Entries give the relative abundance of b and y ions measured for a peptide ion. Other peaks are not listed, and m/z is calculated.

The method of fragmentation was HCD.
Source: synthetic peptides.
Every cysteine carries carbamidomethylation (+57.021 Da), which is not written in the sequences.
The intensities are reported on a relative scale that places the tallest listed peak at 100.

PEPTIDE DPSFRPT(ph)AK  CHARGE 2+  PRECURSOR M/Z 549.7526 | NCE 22
147.113=3 = y1
213.087=2 = b2
218.150=7 = y2
300.119=2 = b3
492.239=100 = y8 2+
496.217=6 = y4
603.289=5 = b5
652.318=3 = y5
799.386=3 = y6
881.355=2 = b7
886.418=4 = y7

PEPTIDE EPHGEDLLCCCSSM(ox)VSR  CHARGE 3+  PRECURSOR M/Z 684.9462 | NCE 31
175.119=10 = y1
227.103=3 = b2
262.151=25 = y2
298.147=2 = y5 2+
361.219=16 = y3
364.162=2 = b3
389.672=5 = b7 2+
421.183=3 = b4
421.678=9 = y7 2+
446.214=6 = b8 2+
501.694=14 = y8 2+
508.255=10 = y4
526.229=2 = b9 2+
581.709=21 = y9 2+
595.287=33 = y5
682.319=55 = y6
778.337=100 = b7
842.349=58 = y7
891.421=51 = b8
1002.380=49 = y8
1051.451=16 = b9
1162.411=22 = y9
1211.482=3 = b10

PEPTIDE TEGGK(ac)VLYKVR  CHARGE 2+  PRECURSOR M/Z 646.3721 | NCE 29
175.119=18 = y1
231.098=28 = b2
274.187=10 = y2
288.119=6 = b3
345.140=1 = b4
402.282=16 = y3
474.305=6 = y7 2+
502.816=11 = y8 2+
515.246=8 = b5
531.327=100 = y9 2+
565.346=33 = y4
595.848=24 = y10 2+
614.314=8 = b6
678.430=56 = y5
727.398=3 = b7
777.498=50 = y6
947.604=9 = y7
1004.625=12 = y8
1061.647=75 = y9
1117.625=5 = b10
1190.689=3 = y10

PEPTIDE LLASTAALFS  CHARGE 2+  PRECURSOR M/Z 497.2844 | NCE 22
106.050=47 = y1
227.175=40 = b2
253.118=100 = y2
298.213=7 = b3
366.202=5 = y3
557.329=8 = b6
628.366=67 = b7
741.451=79 = b8
767.393=10 = y8
888.519=9 = b9

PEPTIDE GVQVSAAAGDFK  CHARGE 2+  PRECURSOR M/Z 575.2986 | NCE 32
147.113=7 = y1
157.097=29 = b2
285.156=69 = b3
294.181=37 = y2
383.690=2 = y8 2+
384.224=5 = b4
409.208=5 = y3
466.230=18 = y4
471.256=2 = b5
497.254=1 = y10 2+
537.267=26 = y5
608.304=33 = y6
679.341=29 = y7
766.373=100 = y8
865.441=53 = y9
993.500=12 = y10

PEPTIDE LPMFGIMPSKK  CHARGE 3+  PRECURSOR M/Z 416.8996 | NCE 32
147.113=21 = y1
211.144=9 = b2
230.150=16 = y4 2+
275.208=14 = y2
342.185=3 = b3
362.240=14 = y3
454.257=5 = y8 2+
459.293=100 = y4
546.274=35 = b5
568.304=5 = y10 2+
590.333=15 = y5
659.359=11 = b6
703.417=2 = y6
760.439=14 = y7
907.507=16 = y8
1038.547=5 = y9

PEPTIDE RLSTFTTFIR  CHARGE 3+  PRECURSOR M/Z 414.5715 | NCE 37
175.119=86 = y1
218.139=4 = y3 2+
270.192=19 = b2
288.203=47 = y2
357.224=26 = b3
435.271=82 = y3
458.272=100 = b4
536.319=76 = y4
605.341=29 = b5
637.367=48 = y5
706.388=2 = b6
784.435=2 = y6

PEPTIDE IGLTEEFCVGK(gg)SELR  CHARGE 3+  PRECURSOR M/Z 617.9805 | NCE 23
171.113=28 = b2
175.119=6 = y1
284.197=26 = b3
288.203=12 = y2
373.711=2 = y5 2+
385.245=11 = b4
402.222=17 = y6 2+
417.246=5 = y3
451.756=11 = y7 2+
504.278=28 = y4
514.287=6 = b5
531.772=11 = y8 2+
605.306=19 = y9 2+
643.330=5 = b6
669.827=17 = y10 2+
674.832=3 = b11 2+
734.348=41 = y11 2+
746.416=7 = y5
784.872=98 = y12 2+
790.398=7 = b7
803.437=53 = y6
841.414=40 = y13 2+
869.925=100 = y14 2+
902.505=19 = y7
950.429=7 = b8
1049.497=5 = b9
1062.536=12 = y8
1209.604=6 = y9

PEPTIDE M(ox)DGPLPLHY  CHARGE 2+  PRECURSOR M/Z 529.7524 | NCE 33
182.081=5 = y1
263.070=46 = b2
265.142=1 = y4 2+
319.140=74 = y2
320.091=19 = b3
370.211=4 = y6 2+
398.721=1 = y7 2+
417.144=2 = b4
432.224=7 = y3
439.215=2 = b8 2+
529.277=100 = y4
627.281=1 = b6
642.361=9 = y5
739.414=18 = y6
796.435=25 = y7
911.462=10 = y8

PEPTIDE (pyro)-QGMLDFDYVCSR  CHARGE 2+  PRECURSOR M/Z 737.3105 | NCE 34
175.119=30 = y1
262.151=24 = y2
300.101=52 = b3
413.185=36 = b4
422.182=76 = y3
521.250=67 = y4
528.212=51 = b5
675.281=8 = b6
684.313=88 = y5
799.340=93 = y6
946.409=100 = y7
1061.436=84 = y8
1174.520=4 = y9

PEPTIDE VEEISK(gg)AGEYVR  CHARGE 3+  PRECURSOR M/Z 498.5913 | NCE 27
175.119=11 = y1
229.118=63 = b2
274.187=7 = y2
312.161=7 = y5 2+
347.680=2 = y6 2+
358.161=26 = b3
400.711=1 = b6 2+
437.251=29 = y3
468.749=16 = y7 2+
471.245=8 = b4
512.265=46 = y8 2+
558.277=4 = b5
566.293=15 = y4
568.807=25 = y9 2+
623.315=100 = y5
633.328=32 = y10 2+
660.328=3 = b11 2+
694.352=85 = y6
697.849=26 = y11 2+
936.490=10 = y7
1023.522=29 = y8
1136.606=2 = y9

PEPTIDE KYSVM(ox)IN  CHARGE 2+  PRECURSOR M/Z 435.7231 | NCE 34
133.061=100 = y1
246.145=18 = y2
292.166=8 = b2
313.154=21 = b5 2+
379.198=6 = b3
393.180=3 = y3
478.266=91 = b4
625.301=36 = b5
738.385=8 = b6